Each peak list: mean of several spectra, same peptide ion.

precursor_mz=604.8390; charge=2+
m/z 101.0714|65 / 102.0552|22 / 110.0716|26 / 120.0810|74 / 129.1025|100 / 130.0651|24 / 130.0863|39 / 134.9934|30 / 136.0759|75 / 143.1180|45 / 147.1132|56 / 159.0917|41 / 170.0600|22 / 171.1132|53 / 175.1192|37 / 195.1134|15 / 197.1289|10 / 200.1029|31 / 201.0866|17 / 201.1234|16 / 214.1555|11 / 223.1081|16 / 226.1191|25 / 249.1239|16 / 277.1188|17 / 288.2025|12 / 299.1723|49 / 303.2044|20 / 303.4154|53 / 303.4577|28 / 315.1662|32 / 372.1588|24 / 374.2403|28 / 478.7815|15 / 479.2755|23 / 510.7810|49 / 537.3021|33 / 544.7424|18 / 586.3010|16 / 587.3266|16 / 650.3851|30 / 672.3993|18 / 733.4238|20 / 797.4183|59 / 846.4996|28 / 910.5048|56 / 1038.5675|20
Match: VAQIM[Oxidation]LYAGVK
Assignment confidence: very high, 99%
Runners-up: none
Modifications: oxidation on M5
Formula: C55H93N13O15S
Bond coverage: 8 of 10
Order taken from the database: V1-A2, G9-V10
Matched peaks:
| m/z | ion |
|---|---|
| 101.07 | Q immonium |
| 129.10 | y1-H2O |
| 130.09 | y1-NH3 |
| 136.08 | Y immonium |
| 143.12 | a2 |
| 147.11 | y1 |
| 171.11 | b2 |
| 299.17 | b3 |
| 303.20 | y3 |
| 374.24 | y4 |
| 537.30 | y5 |
| 650.39 | y6 |
| 733.42 | y7-CH4SO |
| 797.42 | y7 |
| 846.50 | y8-CH4SO |
| 910.50 | y8 |
| 1038.57 | y9 |

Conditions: Sample source (organism): Escherichia coli. Precursors were fragmented using HCD.